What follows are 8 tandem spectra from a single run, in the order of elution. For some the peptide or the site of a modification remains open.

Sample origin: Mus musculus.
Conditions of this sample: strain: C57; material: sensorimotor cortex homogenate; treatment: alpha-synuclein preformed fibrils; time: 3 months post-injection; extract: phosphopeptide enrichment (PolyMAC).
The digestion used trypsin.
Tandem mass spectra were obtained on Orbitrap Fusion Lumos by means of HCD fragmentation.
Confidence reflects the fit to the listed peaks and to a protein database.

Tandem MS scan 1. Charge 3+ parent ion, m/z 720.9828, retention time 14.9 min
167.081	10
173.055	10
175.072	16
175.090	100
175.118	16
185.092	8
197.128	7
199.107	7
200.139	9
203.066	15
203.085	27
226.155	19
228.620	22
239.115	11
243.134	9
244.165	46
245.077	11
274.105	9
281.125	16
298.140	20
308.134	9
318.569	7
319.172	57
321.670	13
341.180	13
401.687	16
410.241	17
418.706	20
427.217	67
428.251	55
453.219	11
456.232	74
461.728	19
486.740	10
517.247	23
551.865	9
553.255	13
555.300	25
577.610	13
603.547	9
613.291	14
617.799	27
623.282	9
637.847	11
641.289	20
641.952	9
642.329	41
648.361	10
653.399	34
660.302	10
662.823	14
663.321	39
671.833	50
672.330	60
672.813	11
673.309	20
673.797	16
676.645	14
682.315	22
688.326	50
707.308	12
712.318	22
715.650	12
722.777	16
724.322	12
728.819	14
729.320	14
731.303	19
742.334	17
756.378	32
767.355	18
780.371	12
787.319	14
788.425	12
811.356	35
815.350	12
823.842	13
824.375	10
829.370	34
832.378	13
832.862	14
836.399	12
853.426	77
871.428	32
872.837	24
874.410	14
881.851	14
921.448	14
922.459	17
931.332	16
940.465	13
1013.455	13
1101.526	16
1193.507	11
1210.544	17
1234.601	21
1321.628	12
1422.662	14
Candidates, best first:
1. DSLSTHTSPSQS[Phospho]PNSVHGSR	0.95
Calculated monoisotopic mass: 2159.9233 Da
Precursor error: +1.5 ppm
Precursor neutral mass: 2159.927 Da
Residues whose order the peaks leave open: D1-S2, L3-H6, P9-S10, Q11-S12, G18-S19
Annotated peaks:
853.426  y8
456.232  y4
427.217  y8(2+)
319.172  y3
688.326  p-H3PO4(3+)
642.329  y6
811.356  b8-H2O
829.370  b8
756.378  y7
617.799  y12-H3PO4(2+)
555.300  y5
228.620  y4(2+)
1234.601  y12-H3PO4
298.140  b3-H2O
418.706  y8-NH3(2+)
641.289  b6
461.728  y9-H3PO4(2+)
1210.544  b12-H3PO4
922.459  y9-H3PO4
742.334  b7
175.118  y1
175.072  a2
203.066  b2
613.291  a6
1422.662  y14-H3PO4
874.410  y17-H3PO4(2+)
321.670  y6(2+)
1013.455  b10
1321.628  y13-H3PO4
836.399  y8-NH3
780.371  y15-H3PO4(2+)
724.322  b7-H2O
239.115  int TH
167.081  int SP-H2O
623.282  b6-H2O
185.092  int SP

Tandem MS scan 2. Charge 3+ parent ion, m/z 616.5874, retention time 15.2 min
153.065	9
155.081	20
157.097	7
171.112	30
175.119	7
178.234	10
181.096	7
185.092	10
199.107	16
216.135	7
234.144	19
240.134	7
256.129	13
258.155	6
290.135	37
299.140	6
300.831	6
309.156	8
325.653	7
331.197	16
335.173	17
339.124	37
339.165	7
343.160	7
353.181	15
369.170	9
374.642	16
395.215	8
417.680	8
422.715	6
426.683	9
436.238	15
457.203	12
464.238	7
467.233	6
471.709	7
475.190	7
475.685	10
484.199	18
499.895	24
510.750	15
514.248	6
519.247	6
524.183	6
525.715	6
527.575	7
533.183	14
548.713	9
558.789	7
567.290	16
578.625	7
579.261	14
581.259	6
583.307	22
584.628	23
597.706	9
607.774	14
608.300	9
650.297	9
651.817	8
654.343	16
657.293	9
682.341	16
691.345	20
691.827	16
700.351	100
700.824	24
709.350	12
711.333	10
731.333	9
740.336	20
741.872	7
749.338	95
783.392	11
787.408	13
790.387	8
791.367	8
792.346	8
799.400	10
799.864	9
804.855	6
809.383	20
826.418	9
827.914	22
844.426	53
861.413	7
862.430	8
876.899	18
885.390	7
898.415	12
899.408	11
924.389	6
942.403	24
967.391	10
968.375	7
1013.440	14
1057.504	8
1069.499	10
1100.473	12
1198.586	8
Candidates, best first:
1. RTHS[Phospho]DASDDEAFTTSK	0.98
Calculated monoisotopic mass: 1846.7371 Da
Precursor error: +1.8 ppm
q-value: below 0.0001
Precursor neutral mass: 1846.740 Da
Residues whose order the peaks leave open: R1-T2, S4-D5, S15-K16
Annotated peaks:
339.124  b5(2+)
290.135  b5-H3PO4(2+)
583.307  y5
234.144  y2
484.199  b9-H3PO4(2+)
374.642  b6(2+)
654.343  y6
436.238  y4
533.183  b9(2+)
579.261  b5-H3PO4
1013.440  y9
898.415  y8
1100.473  y10
783.392  y7
967.391  b9-H3PO4
426.683  b8-H3PO4(2+)
369.170  b7-H3PO4(2+)
597.706  b10(2+)
650.297  b6-H3PO4
548.713  b10-H3PO4(2+)
395.215  b3
325.653  b6-H3PO4(2+)
216.135  y2-H2O
464.238  b4-H3PO4
524.183  b9-H2O(2+)
258.155  b2

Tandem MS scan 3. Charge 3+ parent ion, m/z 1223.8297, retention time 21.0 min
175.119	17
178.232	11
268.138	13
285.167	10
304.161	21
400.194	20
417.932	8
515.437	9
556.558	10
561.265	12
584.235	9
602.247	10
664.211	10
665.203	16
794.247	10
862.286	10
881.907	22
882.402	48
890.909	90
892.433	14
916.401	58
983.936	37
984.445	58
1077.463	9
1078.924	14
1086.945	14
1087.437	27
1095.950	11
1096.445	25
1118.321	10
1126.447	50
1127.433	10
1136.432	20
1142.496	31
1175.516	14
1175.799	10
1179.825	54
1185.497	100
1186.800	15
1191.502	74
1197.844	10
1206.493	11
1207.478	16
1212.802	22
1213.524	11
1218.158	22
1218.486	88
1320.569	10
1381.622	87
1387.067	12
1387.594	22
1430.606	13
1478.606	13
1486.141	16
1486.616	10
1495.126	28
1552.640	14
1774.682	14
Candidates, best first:
1. QRSDDES[Phospho]PSTSSGSSDADQRDPAAPEPEEQEER	0.30
2. QRS[Phospho]DDESPSTSSGSSDADQRDPAAPEPEEQEER	0.20
3. QRSDDESPSTSSGS[Phospho]SDADQRDPAAPEPEEQEER	0.10
4. QRSDDESPSTSS[Phospho]GSSDADQRDPAAPEPEEQEER	0.05
Same sequence; the site is what is uncertain.
Precursor neutral mass: 3668.467 Da
Annotated peaks, taking the likeliest candidate:
890.909  y15(2+)
1218.486  p-NH3(3+) M+1
1381.622  y12
1191.502  y22-H2O(2+)
916.401  y7
984.445  y17(2+) M+1
882.402  y15-NH3(2+)
983.936  y17(2+)
1142.496  y9
1096.445  b21-H3PO4(2+) M+1
1218.158  p-NH3(3+)
881.907  y15-H2O(2+)
304.161  y2
1136.432  b21-NH3(2+)
400.194  int DQR
175.119  y1
268.138  b2-NH3
561.265  y4
1213.524  y10
1095.950  b21-H3PO4(2+)
285.167  b2
602.247  b5
584.235  b5-H2O

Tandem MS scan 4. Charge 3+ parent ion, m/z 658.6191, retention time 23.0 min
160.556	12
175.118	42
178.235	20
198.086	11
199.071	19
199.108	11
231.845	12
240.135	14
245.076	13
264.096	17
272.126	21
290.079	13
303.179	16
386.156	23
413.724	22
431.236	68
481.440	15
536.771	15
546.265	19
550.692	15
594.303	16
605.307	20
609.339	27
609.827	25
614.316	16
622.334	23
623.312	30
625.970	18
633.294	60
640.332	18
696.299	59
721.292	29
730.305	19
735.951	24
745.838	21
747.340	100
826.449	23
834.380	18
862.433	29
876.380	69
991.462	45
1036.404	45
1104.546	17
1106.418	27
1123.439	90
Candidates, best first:
1. QSS[Phospho]KNLLSC[Carbamidomethyl]ENSDQGAR	0.75
2. QS[Phospho]SKNLLSC[Carbamidomethyl]ENSDQGAR	0.20
Same sequence; the site is what is uncertain.
Precursor neutral mass: 1972.835 Da
Annotated peaks, taking the likeliest candidate:
747.340  y7
1123.439  y10
876.380  y8
431.236  y4
633.294  y6
1036.404  y9
175.118  y1
721.292  b6-NH3
1106.418  y10-NH3
546.265  y5
199.071  b2-NH3
730.305  y7-NH3
625.970  p-H3PO4(3+)
834.380  b7-NH3
640.332  b6-H3PO4
303.179  y3
290.079  int C[Carbamidomethyl]E
198.086  b2-H2O

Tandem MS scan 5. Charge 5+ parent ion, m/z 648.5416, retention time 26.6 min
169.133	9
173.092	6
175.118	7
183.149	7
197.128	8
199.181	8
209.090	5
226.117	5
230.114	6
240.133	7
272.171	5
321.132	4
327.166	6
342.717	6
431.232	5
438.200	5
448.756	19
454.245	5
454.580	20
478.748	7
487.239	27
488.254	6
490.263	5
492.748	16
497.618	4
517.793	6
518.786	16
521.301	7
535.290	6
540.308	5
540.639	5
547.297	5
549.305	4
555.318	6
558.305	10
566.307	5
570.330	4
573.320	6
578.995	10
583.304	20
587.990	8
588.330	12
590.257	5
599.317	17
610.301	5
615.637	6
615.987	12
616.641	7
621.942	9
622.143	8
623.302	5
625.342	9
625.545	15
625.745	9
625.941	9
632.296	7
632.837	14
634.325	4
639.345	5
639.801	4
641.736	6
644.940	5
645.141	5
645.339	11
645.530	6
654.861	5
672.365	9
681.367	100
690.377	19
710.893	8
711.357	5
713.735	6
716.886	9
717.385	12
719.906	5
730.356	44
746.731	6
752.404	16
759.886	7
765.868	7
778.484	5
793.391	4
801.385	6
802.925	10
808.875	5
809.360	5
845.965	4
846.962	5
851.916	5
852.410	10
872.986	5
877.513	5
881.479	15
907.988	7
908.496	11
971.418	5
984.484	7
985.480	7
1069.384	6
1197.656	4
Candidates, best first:
1. EPTQKPSPHPVKPLTAAPVEAS[Phospho]PDRKQPR	0.90
Calculated monoisotopic mass: 3237.6660 Da
Precursor error: +1.7 ppm
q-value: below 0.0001
Precursor neutral mass: 3237.672 Da
Residues whose order the peaks leave open: E1-L14, P18-V19, E20-S22, P23-D24, R25-Q27
Annotated peaks:
730.356  y12(2+)
487.239  y12(3+)
583.304  y10-H3PO4(2+)
448.756  y7(2+)
518.786  y9-H3PO4(2+)
752.404  y14-H3PO4(2+)
492.748  b9-H2O(2+)
881.479  b17-H2O(2+)
632.837  y11-H3PO4(2+)
717.385  y13-H3PO4(2+) M+1
645.339  p-NH3(5+) M+1
908.496  y17-H3PO4(2+) M+1
802.925  y15-H3PO4(2+)
716.886  y13-H3PO4(2+)
169.133  int PV-CO
625.342  int PDRKQ
197.128  int PV
175.118  y1
765.868  y13(2+)
240.133  int AAP
985.480  b9-NH3
984.484  b9-H2O
907.988  y17-H3PO4(2+)
632.296  y10(2+)
230.114  int TQ
801.385  y14(2+)
173.092  int TA
342.717  y5(2+)
327.166  int PTQ
209.090  b2-H2O
645.141  p-NH3(5+)
644.940  p-H2O(5+)
438.200  b4-H2O
639.345  int PTQKPS
226.117  int QP
654.861  b12-H2O(2+)
272.171  y2
851.916  y15(2+)
845.965  b16-H2O(2+)

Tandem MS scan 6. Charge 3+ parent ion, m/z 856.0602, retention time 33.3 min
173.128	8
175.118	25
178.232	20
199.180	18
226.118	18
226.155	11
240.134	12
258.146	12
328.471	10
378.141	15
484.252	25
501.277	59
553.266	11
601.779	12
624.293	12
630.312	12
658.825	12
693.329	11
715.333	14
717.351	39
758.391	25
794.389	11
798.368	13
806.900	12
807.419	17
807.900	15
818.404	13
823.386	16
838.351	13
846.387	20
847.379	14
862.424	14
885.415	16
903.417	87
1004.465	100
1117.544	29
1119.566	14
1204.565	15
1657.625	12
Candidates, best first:
1. IIS[Phospho]AHGC[Carbamidomethyl]KVDNSSLTGESEPQTR	0.50
2. IISAHGC[Carbamidomethyl]KVDNS[Phospho]SLTGESEPQTR	0.30
3. IISAHGC[Carbamidomethyl]KVDNSS[Phospho]LTGESEPQTR	0.05
Same sequence; the site is what is uncertain.
Precursor neutral mass: 2565.159 Da
Annotated peaks, taking the likeliest candidate:
1004.465  y9
903.417  y8
501.277  y4
717.351  y6
1117.544  y10
484.252  y4-NH3
175.118  y1
846.387  y7
226.118  int PQ
199.180  a2
885.415  y8-H2O
823.386  p-H3PO4(3+)
1204.565  y11
630.312  y5

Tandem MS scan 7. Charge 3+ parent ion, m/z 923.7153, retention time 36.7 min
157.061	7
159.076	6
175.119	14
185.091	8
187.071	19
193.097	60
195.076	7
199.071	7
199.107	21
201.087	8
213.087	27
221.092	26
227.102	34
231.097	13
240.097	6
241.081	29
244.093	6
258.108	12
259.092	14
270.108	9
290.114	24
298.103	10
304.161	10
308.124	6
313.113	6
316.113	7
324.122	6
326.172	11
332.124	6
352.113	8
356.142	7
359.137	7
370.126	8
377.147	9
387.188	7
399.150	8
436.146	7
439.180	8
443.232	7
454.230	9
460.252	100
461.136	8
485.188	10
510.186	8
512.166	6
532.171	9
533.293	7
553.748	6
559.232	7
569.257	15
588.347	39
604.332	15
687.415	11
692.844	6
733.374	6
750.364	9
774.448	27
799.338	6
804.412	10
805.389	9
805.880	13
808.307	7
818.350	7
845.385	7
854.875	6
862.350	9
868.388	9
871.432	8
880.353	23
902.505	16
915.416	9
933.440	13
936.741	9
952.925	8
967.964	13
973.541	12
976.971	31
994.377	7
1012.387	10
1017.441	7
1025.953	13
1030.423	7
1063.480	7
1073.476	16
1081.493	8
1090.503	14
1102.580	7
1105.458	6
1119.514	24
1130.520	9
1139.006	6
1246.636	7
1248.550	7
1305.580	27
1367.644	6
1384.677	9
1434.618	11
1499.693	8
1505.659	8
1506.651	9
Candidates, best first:
1. GYSSPEPDIQDS[Phospho]S[Phospho]GSEAQSVKPSTR	0.80
2. GYSSPEPDIQDS[Phospho]SGS[Phospho]EAQSVKPSTR	0.10
3. GYSSPEPDIQDSS[Phospho]GS[Phospho]EAQSVKPSTR	0.05
Same sequence; the site is what is uncertain.
Precursor neutral mass: 2768.124 Da
Annotated peaks, taking the likeliest candidate:
460.252  y4
193.097  a2
588.347  y5
774.448  y7
221.092  b2
290.114  b3-H2O
902.505  y8
569.257  int PDIQD
175.119  y1
1025.953  y19-H3PO4(2+)
973.541  y9
326.172  int PDI
687.415  y6
454.230  int PDIQ
377.147  b4-H2O
439.180  int PEPD
1102.580  y10
1246.636  y12
308.124  b3
1139.006  y21-H3PO4(2+)

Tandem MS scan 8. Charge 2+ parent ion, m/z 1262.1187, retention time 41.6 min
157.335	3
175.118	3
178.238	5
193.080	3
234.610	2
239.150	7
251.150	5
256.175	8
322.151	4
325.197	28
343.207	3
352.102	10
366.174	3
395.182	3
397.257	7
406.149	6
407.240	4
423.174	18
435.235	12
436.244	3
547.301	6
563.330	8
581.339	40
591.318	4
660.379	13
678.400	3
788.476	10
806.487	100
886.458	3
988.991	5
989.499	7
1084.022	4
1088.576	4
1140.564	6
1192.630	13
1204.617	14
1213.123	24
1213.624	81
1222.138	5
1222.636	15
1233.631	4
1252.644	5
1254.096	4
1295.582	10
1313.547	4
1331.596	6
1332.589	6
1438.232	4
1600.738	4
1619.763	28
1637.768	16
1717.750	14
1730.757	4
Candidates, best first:
1. VRS[Phospho]PPSYSTLYPSSDPKPSHLK	0.70
2. VRSPPSYST[Phospho]LYPSSDPKPSHLK	0.05
3. VRSPPSYS[Phospho]TLYPSSDPKPSHLK	0.05
Same sequence; the site is what is uncertain.
Precursor neutral mass: 2522.223 Da
Annotated peaks, taking the likeliest candidate:
806.487  y7
581.339  y5
325.197  b3-H3PO4
1619.763  b15-H3PO4
1213.123  p-H3PO4(2+)
423.174  b3
1717.750  b15
1192.630  y11
660.379  int PKPSHL
435.235  int PSHL
788.476  y7-H2O
563.330  y5-H2O
256.175  b2
397.257  y3
239.150  b2-NH3
547.301  int PKPSH
1332.589  b11 M+1
1331.596  b11
406.149  b3-NH3
251.150  int HL
322.151  int PSH
1233.631  b11-H3PO4
395.182  a3